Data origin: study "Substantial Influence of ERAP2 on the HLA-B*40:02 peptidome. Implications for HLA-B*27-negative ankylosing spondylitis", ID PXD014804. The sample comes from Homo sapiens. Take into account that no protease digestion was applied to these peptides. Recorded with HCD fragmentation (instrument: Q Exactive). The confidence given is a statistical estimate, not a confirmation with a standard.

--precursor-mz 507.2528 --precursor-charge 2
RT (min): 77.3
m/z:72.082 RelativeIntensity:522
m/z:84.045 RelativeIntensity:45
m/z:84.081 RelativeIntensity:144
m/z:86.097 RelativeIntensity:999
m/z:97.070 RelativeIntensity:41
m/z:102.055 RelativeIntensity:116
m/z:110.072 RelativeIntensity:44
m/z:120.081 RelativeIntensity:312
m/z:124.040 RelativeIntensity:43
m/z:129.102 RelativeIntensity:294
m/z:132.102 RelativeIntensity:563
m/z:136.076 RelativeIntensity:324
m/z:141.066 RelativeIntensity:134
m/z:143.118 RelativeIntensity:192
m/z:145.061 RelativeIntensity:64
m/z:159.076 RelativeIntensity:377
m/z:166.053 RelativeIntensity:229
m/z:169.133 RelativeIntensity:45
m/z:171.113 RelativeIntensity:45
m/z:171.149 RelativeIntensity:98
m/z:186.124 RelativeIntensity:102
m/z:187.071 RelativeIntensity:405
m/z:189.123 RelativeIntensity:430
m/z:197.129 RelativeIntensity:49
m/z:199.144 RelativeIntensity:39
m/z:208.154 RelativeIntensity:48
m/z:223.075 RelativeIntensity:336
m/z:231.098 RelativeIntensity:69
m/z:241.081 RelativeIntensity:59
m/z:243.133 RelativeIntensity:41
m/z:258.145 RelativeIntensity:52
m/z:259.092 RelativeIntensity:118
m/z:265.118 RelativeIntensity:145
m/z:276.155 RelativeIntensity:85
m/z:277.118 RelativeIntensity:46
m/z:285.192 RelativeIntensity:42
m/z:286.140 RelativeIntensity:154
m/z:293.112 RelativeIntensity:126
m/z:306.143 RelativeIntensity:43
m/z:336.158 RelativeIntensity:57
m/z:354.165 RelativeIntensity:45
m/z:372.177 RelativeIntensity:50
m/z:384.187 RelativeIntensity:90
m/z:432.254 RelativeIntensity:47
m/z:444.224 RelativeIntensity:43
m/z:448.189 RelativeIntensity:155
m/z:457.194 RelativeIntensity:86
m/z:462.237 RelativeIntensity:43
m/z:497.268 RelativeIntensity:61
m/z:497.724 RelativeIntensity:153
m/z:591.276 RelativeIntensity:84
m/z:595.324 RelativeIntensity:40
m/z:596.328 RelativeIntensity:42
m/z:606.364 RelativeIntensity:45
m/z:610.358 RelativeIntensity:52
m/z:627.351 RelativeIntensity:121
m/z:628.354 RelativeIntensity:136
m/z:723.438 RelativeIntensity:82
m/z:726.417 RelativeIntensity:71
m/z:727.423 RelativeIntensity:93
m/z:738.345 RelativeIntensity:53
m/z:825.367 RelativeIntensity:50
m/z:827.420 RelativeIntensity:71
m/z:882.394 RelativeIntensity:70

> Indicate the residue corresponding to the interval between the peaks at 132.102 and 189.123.
The interval measures 57.021 and matches glycine (G), residue mass 57.021.

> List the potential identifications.
GEKFEFSGL - 99%

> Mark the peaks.
- 84.045: E-H2O immonium
- 84.081: K-NH3 immonium
- 86.097: L/I immonium
- 102.055: E immonium
- 120.081: F immonium
- 132.102: y1
- 145.061: int SG
- 159.076: a2
- 171.113: y2-H2O
- 187.071: b2
- 189.123: y2
- 258.145: y3-H2O
- 276.155: y3
- 277.118: int FE
- 444.224: b4-H2O
- 462.237: b4
- 591.276: b5
- 738.345: b6
- 882.394: b8